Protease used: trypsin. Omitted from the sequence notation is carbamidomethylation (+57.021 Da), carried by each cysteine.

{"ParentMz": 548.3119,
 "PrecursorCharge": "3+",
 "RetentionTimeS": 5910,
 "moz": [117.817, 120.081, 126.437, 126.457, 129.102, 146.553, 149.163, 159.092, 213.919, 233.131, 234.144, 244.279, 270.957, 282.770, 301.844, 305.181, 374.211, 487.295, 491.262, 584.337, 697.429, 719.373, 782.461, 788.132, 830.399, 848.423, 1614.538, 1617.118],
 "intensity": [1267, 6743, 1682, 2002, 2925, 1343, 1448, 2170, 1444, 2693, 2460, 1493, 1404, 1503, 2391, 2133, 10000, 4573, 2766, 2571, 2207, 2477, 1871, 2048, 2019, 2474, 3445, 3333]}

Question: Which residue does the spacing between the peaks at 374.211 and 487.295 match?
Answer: A residue mass of 113.084, that of leucine or isoleucine (L/I), matches the observed gap of 113.084.

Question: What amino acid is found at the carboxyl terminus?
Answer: Lysine, symbol K.

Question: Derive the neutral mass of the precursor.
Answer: 1641.914 Da, where the mass equals 3 times (m/z − 1.00728).

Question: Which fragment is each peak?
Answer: 234.144 -> y2, 305.181 -> y3, 491.262 -> y4, 719.373 -> y6, 374.211 -> b3, 487.295 -> b4, 697.429 -> b6, 129.102 -> y1-H2O, 830.399 -> y7-NH3, 233.131 -> a2, 159.092 -> Imm-W

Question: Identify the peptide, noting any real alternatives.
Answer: {"M[Oxidation]LILPIVQDIWASK": 0.99}

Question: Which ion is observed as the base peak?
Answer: The peak at m/z 374.211 is the ion b3, which here means the first 3 residues (MLI), charge 1+.